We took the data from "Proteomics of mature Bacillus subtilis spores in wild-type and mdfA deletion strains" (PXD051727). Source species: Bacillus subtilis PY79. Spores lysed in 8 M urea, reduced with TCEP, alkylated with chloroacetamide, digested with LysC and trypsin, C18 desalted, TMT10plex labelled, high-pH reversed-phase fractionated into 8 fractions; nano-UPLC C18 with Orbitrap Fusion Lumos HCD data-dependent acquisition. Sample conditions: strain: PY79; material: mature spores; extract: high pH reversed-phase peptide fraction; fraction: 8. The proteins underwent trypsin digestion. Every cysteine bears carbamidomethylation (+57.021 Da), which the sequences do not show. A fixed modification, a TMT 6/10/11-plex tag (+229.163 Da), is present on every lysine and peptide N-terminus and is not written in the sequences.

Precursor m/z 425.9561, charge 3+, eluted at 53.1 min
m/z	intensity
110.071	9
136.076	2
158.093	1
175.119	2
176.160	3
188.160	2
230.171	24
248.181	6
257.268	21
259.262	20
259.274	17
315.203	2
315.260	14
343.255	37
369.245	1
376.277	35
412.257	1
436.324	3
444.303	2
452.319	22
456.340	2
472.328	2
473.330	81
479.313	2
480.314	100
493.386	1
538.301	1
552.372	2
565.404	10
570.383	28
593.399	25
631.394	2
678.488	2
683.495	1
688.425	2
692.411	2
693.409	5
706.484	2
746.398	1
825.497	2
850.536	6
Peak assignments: 376.277 -> y1 +K, 473.330 -> y2 +P, 570.383 -> y3 +P, 343.255 -> b1 +I, 480.314 -> b2 +H, 593.399 -> b3 +L, 706.484 -> b4 +I, 552.372 -> y3-H2O, 315.260 -> a1, 452.319 -> a2, 565.404 -> a3, 678.488 -> a4, 110.071 -> imm H, 230.171 -> intact tag
Candidate: IHLIPPK
Conf.: confident
Modifications: only the fixed ones
Theoretical neutral mass: 1274.8480 Da
Precursor mass error: -1.2 ppm
Explained intensity: 78%
Bonds covered: 6 of 6
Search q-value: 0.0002
Protein: Probable ribosomal RNA small subunit methyltransferase B (rsmB, P94464)
Stretches of unproven order: none